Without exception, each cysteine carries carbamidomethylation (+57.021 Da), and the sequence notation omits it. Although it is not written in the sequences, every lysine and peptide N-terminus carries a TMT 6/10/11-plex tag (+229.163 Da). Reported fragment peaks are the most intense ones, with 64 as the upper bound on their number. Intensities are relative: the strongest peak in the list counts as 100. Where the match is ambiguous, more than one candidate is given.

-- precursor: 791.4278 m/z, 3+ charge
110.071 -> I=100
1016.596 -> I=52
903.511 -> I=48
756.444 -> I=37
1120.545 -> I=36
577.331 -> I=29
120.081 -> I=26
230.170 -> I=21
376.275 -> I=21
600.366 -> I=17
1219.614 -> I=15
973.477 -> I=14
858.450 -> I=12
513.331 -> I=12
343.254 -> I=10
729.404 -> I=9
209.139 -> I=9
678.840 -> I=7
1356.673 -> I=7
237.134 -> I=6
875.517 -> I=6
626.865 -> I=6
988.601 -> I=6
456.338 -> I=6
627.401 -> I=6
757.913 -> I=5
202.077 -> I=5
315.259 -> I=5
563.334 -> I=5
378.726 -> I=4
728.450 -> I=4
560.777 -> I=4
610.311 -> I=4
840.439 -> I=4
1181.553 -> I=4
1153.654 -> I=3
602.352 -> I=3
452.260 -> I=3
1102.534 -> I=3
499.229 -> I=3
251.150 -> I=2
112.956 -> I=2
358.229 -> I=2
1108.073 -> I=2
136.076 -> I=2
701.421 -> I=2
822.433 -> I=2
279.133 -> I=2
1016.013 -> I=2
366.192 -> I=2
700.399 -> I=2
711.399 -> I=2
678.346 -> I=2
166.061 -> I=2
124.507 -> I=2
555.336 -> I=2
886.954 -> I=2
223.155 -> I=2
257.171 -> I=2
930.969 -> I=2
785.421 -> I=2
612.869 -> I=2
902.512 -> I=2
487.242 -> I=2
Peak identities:
y1 +K	376.275
y2 +H	513.331
y2++	257.171
y3 +S	600.366
y4 +E	729.404
y5 +E	858.450
y6 +D	973.477
y6++	487.242
y7 +F	1120.545
y7++	560.777
y8 +V	1219.614
y8++	610.311
y9 +H	1356.673
y9++	678.840
b1 +I	343.254
b2 +I	456.338
b4 +GN	627.401
b5 +E	756.444
b6 +F	903.511
b7 +I	1016.596
b8 +H	1153.654
b8++	577.331
b9++ +V	626.865
b10++ +F	700.399
b11++ +D	757.913
b12++ +E	822.433
b13++ +E	886.954
y4-H2O	711.399
y5-H2O	840.439
y7-H2O	1102.534
a1	315.259
a5	728.450
a6	875.517
a7	988.601
precursor-H2O+++	785.421
internal HV-CO	209.139
internal IH-CO	223.155
internal HV	237.134
internal IH	251.150
internal HVFD	499.229
immonium H	110.071
immonium F	120.081
tag ion	230.170
ID: IIGNEFIHVFDEESHK [0.99]
Modifications: only the fixed ones; Calculated monoisotopic mass: 2371.2578 Da; Precursor mass error: +1.6 ppm; Intensity explained: 91%; Bond coverage: 14 of 15; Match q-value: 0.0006; Order not fixed by the main ion series: G3-N4

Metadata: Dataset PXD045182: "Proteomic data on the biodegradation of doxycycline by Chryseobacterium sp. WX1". The sample derives from Chryseobacterium sp. P567. Recorded for this sample: strain: WX1; material: cells; time: 24 h; medium: doxycycline degradation medium. Proteolysis: trypsin. Recorded with HCD fragmentation (instrument: Orbitrap Exploris 480).